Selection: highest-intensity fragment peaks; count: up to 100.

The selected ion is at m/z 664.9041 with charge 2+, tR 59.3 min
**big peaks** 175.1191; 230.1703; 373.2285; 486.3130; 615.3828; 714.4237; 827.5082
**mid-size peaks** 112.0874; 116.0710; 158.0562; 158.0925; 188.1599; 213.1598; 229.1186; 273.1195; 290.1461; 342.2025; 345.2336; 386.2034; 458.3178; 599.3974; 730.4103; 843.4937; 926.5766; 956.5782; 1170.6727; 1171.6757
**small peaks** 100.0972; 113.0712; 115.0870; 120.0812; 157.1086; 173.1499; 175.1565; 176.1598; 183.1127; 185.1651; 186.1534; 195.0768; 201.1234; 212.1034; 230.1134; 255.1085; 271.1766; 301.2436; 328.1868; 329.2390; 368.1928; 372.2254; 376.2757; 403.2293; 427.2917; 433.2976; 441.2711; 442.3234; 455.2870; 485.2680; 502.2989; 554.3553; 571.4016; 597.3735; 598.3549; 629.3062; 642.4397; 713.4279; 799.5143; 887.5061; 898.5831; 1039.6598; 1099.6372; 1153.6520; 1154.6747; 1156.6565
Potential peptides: {"(+229.16)-E(+14.02)IIDLVLDR": "90%"}
Modifications: a TMT 6/10/11-plex tag on the N-terminus and methylation on E1 | Formula: C57[13C]4H106N13[15N]O18 | Calculated monoisotopic mass: 1327.7914 Da | Explained intensity: 83% | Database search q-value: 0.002
Fragment ions:
112.0874 immonium R-NH3
157.1086 y(1)-H2O
158.0925 y(1)-NH3
175.1191 y(1)
185.1651 internal-LV-CO
201.1234 internal-ID-CO
213.1598 internal-LV
229.1186 internal-ID
230.1703 intact tag
273.1195 y(2)-NH3
290.1461 y(2)
328.1868 internal-DLV
342.2025 internal-IID
345.2336 a(1)
373.2285 b(1)
386.2034 y(3)-NH3
403.2293 y(3)
441.2711 internal-IDLV
455.2870 internal-IIDL
458.3178 a(2)
485.2680 y(4)-NH3
486.3130 b(2)
502.2989 y(4)
571.4016 a(3)
597.3735 y(5)-H2O
598.3549 y(5)-NH3
599.3974 b(3)
615.3828 y(5)
714.4237 b(4)
730.4103 y(6)
799.5143 a(5)
827.5082 b(5)
843.4937 y(7)
898.5831 a(6)
926.5766 b(6)
956.5782 y(8)
1039.6598 b(7)

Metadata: This sample is of Mus musculus origin. Sample details: strain: C57BL/6 background; material: tibialis anterior muscle; health: mixed: healthy and Duchenne muscular dystrophy models; time: 16 weeks of age; multiplexed genotypes: wild type, mdx, mdx52 (3 mice each); fraction: IEF fraction 31. Proteolysis was carried out with trypsin. Acquisition details: instrument Q Exactive, fragmentation HCD.